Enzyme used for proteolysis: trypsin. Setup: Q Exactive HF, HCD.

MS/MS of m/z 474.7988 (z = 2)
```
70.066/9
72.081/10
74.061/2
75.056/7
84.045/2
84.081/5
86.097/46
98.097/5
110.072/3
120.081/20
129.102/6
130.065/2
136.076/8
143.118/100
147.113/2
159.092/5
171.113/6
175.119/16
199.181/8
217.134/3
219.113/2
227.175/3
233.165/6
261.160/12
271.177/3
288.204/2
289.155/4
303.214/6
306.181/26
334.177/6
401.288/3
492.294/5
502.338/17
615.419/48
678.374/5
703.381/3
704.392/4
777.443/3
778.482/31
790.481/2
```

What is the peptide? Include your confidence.
(cam)-IYLTLLR
Conf.: strong

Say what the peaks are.
175.119 = y1, 288.204 = y2, 401.288 = y3, 502.338 = y4, 615.419 = y5, 778.482 = y6, 171.113 = b1, 334.177 = b2, 271.177 = y2-NH3, 143.118 = a1, 306.181 = a2, 199.181 = internal-LL-CO, 227.175 = internal-LL, 74.061 = imm(T), 86.097 = imm(L/I), 136.076 = imm(Y)

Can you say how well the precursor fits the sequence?
Calc. m/z 474.7975, error +2.8 ppm.

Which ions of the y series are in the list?
y1, y2, y3, y4, y5 and y6.

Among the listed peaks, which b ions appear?
b1 and b2.

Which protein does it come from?
Mini-chromosome maintenance complex-binding protein (MCMBP, Q9BTE3), residues 553 to 559 (not unique: other genes encoding it, 1).